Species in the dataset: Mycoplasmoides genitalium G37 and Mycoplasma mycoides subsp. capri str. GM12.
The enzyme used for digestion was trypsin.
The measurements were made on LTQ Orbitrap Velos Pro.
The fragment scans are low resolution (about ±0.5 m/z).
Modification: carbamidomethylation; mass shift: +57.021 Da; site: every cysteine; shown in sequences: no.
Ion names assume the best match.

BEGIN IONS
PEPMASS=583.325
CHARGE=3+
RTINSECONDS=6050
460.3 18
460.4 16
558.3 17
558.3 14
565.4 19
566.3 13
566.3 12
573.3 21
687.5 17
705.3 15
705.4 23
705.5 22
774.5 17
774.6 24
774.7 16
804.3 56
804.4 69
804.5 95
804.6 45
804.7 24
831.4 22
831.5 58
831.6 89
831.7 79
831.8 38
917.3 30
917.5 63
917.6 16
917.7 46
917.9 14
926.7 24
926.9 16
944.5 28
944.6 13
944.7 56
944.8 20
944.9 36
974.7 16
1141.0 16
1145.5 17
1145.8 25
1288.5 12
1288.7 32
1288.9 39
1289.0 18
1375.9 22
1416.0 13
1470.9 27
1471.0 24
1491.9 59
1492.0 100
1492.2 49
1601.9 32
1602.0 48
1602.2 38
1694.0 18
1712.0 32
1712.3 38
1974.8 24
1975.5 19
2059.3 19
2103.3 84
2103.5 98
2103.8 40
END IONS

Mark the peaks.
  460.3 y4
  573.3 y5
  687.5 y6
  774.6 y7
  831.6 y8
  944.7 y9
  558.3 b6
  705.4 b7
  804.5 b8
  917.5 b9
  974.7 b10
  1288.9 b13
  1375.9 b14
  1602.0 b16
  926.7 y9-H2O
  1470.9 b15-H2O

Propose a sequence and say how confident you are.
ASQGDVFVLGSNLSLLK (prob. 0.99)

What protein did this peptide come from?
ABC transporter domain-containing protein (TS59_0030, A0AAE2EIN9, Mycoplasma mycoides), residues 167 to 183.